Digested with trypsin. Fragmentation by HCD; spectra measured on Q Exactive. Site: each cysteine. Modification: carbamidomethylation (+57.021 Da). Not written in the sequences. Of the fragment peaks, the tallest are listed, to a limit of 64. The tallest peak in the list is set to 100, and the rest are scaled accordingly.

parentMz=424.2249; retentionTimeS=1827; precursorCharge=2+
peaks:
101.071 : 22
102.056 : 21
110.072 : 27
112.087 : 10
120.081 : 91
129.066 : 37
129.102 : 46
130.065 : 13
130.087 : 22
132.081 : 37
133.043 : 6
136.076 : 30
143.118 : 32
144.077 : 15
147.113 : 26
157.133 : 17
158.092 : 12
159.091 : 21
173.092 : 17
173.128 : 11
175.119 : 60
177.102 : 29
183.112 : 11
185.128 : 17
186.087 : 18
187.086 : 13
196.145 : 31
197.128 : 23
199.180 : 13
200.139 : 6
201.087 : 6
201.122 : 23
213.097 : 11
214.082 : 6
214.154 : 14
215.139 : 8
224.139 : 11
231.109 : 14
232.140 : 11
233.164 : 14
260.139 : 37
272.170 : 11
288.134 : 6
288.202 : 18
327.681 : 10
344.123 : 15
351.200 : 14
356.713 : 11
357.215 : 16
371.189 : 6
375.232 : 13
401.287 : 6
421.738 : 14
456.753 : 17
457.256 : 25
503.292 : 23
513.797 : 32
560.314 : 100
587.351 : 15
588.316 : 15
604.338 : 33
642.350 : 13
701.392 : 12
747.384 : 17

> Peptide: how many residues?
Peptide length = 7 residues.

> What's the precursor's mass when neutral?
846.435 Da, the result of (m/z minus 1.00728) times 2.

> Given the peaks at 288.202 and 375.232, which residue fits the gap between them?
The gap is 87.030, which matches serine (S), residue mass 87.032.

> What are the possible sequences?
TWGQSLR [secure, 98%]

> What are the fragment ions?
101.071  immonium Q
112.087  immonium R-NH3
158.092  y1-NH3
159.091  immonium W
175.119  y1
260.139  a2
288.134  b2
288.202  y2
375.232  y3
503.292  y4
560.314  y5

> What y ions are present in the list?
y1, y2, y3, y4 and y5.

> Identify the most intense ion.
Ion y5 is the peak at m/z 560.314: the last 5 residues (GQSLR), charge 1+.

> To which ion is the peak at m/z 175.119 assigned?
The peak at m/z 175.119 is assigned to y1, which represents the last residue (R), charge 1+.